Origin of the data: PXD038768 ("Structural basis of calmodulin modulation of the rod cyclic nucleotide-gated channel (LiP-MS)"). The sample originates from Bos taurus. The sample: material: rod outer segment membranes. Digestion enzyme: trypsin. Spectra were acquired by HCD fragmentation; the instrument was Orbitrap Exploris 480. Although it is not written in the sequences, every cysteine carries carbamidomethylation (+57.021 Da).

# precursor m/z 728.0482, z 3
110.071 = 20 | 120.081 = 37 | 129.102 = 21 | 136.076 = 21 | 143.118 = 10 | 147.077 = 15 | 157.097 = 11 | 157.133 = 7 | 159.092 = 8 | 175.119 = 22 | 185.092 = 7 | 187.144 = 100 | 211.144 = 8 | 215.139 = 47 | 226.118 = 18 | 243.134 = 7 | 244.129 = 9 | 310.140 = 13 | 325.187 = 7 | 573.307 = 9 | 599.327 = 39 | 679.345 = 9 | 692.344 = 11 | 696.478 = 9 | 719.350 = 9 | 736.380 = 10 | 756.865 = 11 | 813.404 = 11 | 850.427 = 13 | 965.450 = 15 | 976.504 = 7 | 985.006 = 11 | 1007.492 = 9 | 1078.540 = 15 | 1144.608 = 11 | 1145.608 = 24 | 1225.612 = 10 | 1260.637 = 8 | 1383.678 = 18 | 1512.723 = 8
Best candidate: TIVGSVLEGTFLDNHPQAQR (0.99)
Mods: none | Chemical formula: C95H152N28O31 | Theoretical neutral mass: 2181.1178 Da | Intensity explained: 69% | Backbone bonds with an ion: 11 of 19 | Source protein: Solute carrier family 12 member 5 (SLC12A5, A8KC65) | Species: Bos taurus | Precursor neutral mass: 2181.123 Da | Cleavage: one end was not made by the enzyme | Stretches of unproven order: T1-I2, V3-V6, G9-T10, P16-Q19
Marked peaks: 175.12 = y1 +R | 599.33 = y5 | 736.38 = y6 +H | 850.43 = y7 +N | 965.45 = y8 +D | 1078.54 = y9 +L | 1225.61 = y10 +F | 1383.68 = y12 +GT | 692.34 = y12 2+ | 1512.72 = y13 +E | 756.87 = y13 2+ | 813.40 = y14 2+ +L | 215.14 = b2 +TI | 187.14 = a2 | 129.10 = int(VG-CO) | 157.10 = int(VG) | 226.12 = int(PQ) | 243.13 = int(LE) | 244.13 = int(VGS) | 110.07 = Imm-H | 120.08 = Imm-F